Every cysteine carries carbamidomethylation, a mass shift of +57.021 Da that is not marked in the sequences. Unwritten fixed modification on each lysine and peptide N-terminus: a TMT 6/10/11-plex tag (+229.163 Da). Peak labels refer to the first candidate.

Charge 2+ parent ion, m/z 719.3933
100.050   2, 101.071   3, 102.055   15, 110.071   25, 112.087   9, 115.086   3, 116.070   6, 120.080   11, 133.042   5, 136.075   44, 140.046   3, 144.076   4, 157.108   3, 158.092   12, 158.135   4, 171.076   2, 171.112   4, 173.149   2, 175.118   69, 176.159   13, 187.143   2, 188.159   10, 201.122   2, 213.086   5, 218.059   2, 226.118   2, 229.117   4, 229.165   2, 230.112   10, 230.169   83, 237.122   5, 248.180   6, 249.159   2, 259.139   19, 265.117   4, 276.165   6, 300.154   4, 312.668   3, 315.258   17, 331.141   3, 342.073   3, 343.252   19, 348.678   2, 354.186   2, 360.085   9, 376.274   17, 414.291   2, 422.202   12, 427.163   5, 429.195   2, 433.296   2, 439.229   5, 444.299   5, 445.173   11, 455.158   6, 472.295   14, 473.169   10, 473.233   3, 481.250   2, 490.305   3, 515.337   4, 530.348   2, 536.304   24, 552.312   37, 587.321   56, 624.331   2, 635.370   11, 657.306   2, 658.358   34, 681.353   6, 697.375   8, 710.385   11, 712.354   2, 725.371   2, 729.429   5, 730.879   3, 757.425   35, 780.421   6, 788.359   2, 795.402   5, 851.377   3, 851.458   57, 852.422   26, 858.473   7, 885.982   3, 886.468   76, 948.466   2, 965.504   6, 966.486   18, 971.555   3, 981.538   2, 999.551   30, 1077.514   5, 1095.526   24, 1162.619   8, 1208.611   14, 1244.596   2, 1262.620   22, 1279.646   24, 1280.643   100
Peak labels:
* 175.12 = y1
* 276.17 = y2
* 439.23 = y3
* 552.31 = y4
* 681.35 = y5
* 780.42 = y6
* 851.46 = y7
* 966.49 = y8
* 1095.53 = y9
* 343.25 = b1
* 472.30 = b2
* 587.32 = b3
* 658.36 = b4
* 757.43 = b5
* 886.47 = b6
* 999.55 = b7
* 1162.62 = b8
* 157.11 = y1-H2O
* 158.09 = y1-NH3
* 259.14 = y2-NH3
* 422.20 = y3-NH3
* 948.47 = y8-H2O
* 1077.51 = y9-H2O
* 981.54 = b7-H2O
* 315.26 = a1
* 444.30 = a2
* 729.43 = a5
* 858.47 = a6
* 971.56 = a7
* 710.39 = prec-H2O++
* 171.11 = int(AV)
* 201.12 = int(VE-CO)
* 229.12 = int(VE)
* 237.12 = int(YT-CO)
* 265.12 = int(YT)
* 300.15 = int(AVE)
* 102.06 = immonium E
* 112.09 = immonium R-NH3
* 136.08 = immonium Y
* 230.17 = cleaved tag
Call: LEDAVELYTR (almost certain, 99%)
Modified residues: only the fixed ones
Precursor error: +0.5 ppm
Share of listed intensity explained: 62%
Bond coverage: 9 of 9
Source protein: Alpha-soluble NSF attachment protein (NEMVEDRAFT_v1g174745, A7SV93)
Location: 35-44
Neutral mass: 1436.772 Da
Order not fixed by the main ion series: none

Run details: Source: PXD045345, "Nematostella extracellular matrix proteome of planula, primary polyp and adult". Sample organism: Nematostella vectensis. Sample details: material: decellularized mesoglea (extracellular matrix). Proteins were cut into peptides with trypsin. Mass spectrometer: Q Exactive.